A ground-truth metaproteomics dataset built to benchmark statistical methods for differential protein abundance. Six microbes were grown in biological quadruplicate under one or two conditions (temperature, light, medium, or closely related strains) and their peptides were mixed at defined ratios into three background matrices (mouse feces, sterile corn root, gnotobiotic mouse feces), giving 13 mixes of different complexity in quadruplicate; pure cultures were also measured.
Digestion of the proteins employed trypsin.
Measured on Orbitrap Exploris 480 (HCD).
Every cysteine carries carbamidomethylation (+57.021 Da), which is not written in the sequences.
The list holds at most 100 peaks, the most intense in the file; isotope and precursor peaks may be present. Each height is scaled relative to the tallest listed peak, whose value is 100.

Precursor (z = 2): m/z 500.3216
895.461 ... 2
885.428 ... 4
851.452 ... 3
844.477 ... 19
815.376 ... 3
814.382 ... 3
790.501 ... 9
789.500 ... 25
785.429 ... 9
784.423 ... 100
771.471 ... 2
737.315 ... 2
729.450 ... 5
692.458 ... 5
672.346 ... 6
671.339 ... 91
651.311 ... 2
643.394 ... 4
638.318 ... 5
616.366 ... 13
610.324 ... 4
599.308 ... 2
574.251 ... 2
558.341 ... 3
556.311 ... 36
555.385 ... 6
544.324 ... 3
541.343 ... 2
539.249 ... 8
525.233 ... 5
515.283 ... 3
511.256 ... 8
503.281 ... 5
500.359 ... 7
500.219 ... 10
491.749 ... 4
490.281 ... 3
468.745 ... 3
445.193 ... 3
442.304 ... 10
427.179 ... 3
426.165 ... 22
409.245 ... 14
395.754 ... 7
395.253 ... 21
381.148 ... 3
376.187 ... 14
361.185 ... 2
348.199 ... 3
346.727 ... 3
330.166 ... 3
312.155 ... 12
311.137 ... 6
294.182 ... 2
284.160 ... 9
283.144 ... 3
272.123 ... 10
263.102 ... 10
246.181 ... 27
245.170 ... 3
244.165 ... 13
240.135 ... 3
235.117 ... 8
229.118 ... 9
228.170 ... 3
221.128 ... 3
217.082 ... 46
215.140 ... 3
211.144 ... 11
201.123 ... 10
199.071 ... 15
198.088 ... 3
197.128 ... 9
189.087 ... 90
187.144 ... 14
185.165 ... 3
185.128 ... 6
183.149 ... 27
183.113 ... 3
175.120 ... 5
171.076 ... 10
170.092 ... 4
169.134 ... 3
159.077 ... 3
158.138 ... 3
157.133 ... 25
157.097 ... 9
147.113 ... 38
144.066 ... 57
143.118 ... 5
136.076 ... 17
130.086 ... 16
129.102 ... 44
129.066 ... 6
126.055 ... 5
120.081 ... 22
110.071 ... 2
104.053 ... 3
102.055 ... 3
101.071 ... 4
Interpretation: PLPHLPVVK (confident)
Modifications: none | Elemental formula: C49H82N12O10 | Mass error: +1.0 ppm | Measured neutral mass: 998.629 Da | Cleavage: one end was not made by the enzyme | Order taken from the database: P1-L2, P6-V7
Fragment matches:
m/z 110.071: Imm-H
m/z 129.102: y1-H2O
m/z 130.086: y1-NH3
m/z 147.113: y1
m/z 183.149: a2
m/z 211.144: b2
m/z 228.170: y2-H2O
m/z 246.181: y2
m/z 346.727: y6(2+)
m/z 395.253: y7(2+)
m/z 395.754: y7(2+) isotope
m/z 442.304: y4
m/z 555.385: y5
m/z 558.341: b5
m/z 789.500: y7
m/z 790.501: y7 isotope